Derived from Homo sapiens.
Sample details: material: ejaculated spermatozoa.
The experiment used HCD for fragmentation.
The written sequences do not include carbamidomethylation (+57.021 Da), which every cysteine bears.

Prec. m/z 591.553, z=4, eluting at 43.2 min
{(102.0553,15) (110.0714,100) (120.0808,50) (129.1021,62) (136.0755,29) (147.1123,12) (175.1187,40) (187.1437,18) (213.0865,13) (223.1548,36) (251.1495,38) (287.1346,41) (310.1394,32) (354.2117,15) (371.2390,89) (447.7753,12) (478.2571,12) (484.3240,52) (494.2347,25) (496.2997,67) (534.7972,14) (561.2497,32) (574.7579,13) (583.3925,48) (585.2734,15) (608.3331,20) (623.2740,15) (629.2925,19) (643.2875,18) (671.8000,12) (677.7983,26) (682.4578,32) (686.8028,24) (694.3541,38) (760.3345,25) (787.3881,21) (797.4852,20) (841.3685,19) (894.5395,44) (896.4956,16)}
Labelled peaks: 102.06 immonium E, 110.07 immonium H, 136.08 immonium Y, 175.12 y1, 213.09 PD internal, 223.15 a2, 251.15 b2, 310.14 PPD internal, 354.21 y3-NH3, 371.24 y3, 447.78 y8++, 484.32 y4, 494.23 b4, 496.30 y9++, 561.25 b14+++, 574.76 b9++, 583.39 y5, 623.27 b5, 643.29 b10++, 677.80 b11-H2O++, 682.46 y6, 686.80 b11++, 760.33 b6, 797.49 y7, 841.37 b14++, 894.54 y8
Possible peptides:
#1 HIQDEHPQYHSPPDVVIPVR - firm, 99%
Modified residues: none; Molecular formula: C106H159N31O31; Organism: Homo sapiens; Order not fixed by the main ion series: H1-I2, Q3-D4, P7-Y9, P18-V19